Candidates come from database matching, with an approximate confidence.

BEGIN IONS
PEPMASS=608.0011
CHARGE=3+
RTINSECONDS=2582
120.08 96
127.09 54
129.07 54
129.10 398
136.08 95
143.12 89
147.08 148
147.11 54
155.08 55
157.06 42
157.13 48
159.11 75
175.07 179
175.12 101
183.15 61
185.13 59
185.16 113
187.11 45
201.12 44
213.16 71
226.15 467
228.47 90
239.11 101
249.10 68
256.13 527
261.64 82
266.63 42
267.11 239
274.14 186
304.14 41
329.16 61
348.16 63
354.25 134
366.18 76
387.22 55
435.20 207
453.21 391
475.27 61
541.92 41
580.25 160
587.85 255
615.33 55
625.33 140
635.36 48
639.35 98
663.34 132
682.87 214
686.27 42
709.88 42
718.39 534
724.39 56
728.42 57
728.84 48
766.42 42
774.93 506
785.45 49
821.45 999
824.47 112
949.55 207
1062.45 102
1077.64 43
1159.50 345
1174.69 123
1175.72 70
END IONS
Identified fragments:
175.12 y1
625.33 y5
724.39 y6
821.45 y7
949.55 y8
475.27 y8^2+
1077.64 y9
1174.69 y10
587.85 y10^2+
639.35 y11^2+
682.87 y12^2+
718.39 y13^2+
774.93 y14^2+
824.47 y15^2+
175.07 b2
274.14 b3
387.22 b4
766.42 y14-NH3^2+
157.06 b2-H2O
256.13 b3-H2O
147.08 a2
157.13 int LA-CO
159.11 int SV-CO
185.13 int LA
185.16 int VL-CO
187.11 int SV
213.16 int VL
226.15 int PK
329.16 int CPK
354.25 int PKK
136.08 Y immonium
Proposed sequence: SSVLASCPKKPVSSYLR
Estimated probability: 0.99
PTMs: none; Elemental formula: C80H136N22O24S; Precursor mass error: -0.2 ppm; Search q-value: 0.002; Source protein: Transcription factor A, mitochondrial (TFAM, Q00059); Protein positions: 43-59; Protein's organism: Homo sapiens; Peptide ends: one end was not made by the enzyme; Residues the ladder does not order: S13-L16

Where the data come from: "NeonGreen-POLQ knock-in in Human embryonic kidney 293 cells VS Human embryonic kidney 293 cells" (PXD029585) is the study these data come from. In terms of species, the sample is from Homo sapiens. Protease for the digest: trypsin. Fragmentation: HCD; instrument: Orbitrap Exploris 480.